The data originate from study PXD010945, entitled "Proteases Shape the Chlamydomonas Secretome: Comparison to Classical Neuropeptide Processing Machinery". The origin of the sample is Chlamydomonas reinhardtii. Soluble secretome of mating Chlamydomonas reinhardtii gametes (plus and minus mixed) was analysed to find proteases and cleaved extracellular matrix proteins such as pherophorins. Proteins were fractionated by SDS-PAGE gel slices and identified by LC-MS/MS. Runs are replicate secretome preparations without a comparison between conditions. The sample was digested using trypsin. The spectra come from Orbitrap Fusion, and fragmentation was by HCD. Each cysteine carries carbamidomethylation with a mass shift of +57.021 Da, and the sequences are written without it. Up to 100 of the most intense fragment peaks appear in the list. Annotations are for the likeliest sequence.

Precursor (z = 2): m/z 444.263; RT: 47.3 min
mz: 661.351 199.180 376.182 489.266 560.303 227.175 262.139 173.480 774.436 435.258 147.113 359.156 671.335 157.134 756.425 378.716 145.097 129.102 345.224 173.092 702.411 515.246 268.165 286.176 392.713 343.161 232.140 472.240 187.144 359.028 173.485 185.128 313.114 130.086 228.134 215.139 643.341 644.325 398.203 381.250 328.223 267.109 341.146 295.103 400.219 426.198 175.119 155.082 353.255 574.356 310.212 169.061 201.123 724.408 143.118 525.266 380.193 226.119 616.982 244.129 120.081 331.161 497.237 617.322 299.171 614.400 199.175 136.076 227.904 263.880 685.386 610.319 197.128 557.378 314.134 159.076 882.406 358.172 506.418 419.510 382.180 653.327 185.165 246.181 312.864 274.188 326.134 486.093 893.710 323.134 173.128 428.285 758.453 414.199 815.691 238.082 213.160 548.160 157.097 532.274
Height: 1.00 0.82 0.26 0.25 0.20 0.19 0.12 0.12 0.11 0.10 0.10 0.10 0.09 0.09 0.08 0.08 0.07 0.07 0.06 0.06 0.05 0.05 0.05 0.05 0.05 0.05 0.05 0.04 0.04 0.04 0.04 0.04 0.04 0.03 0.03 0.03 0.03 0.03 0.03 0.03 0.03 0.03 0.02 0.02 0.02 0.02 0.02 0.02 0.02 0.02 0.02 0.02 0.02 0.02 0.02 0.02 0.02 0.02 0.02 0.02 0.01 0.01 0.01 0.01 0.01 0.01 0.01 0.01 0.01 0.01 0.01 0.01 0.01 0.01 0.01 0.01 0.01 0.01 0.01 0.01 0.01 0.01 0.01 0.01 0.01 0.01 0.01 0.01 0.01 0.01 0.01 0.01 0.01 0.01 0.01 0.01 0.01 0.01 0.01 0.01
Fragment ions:
- 129.102: y(1)-H2O
- 130.086: y(1)-NH3
- 145.097: TA-CO internal
- 147.113: y(1)
- 155.082: TA-H2O internal
- 157.134: AI-CO internal
- 173.092: TA internal
- 185.128: AI internal
- 187.144: LT-CO internal
- 197.128: LT-H2O internal
- 199.180: a(2)
- 215.139: LT internal
- 227.175: b(2)
- 228.134: IN internal
- 244.129: y(2)-H2O
- 262.139: y(2)
- 268.165: LTA-H2O internal
- 286.176: LTA internal
- 299.171: AIN internal
- 310.212: b(3)-H2O
- 328.223: b(3)
- 343.161: IND internal
- 358.172: y(3)-H2O
- 359.156: y(3)-NH3
- 376.182: y(3)
- 378.716: y(7)-H2O^2+
- 381.250: b(4)-H2O
- 400.219: TAIN internal
- 414.199: AIND internal
- 435.258: precursor-H2O^2+
- 472.240: y(4)-NH3
- 489.266: y(4)
- 560.303: y(5)
- 643.341: y(6)-H2O
- 644.325: y(6)-NH3
- 661.351: y(6)
- 756.425: y(7)-H2O
- 774.436: y(7)
Peptide matches: {"LLTAINDK": "confident, 99%"}
Elemental formula: C39H70N10O13
Backbone bonds with an ion: 7 of 7
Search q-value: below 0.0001
Protein match: shikimate kinase (CHLRE_10g436350v5, A0A2K3DA77)
Protein positions: 282-289
Precursor neutral mass: 886.511 Da
Residues whose order the peaks leave open: none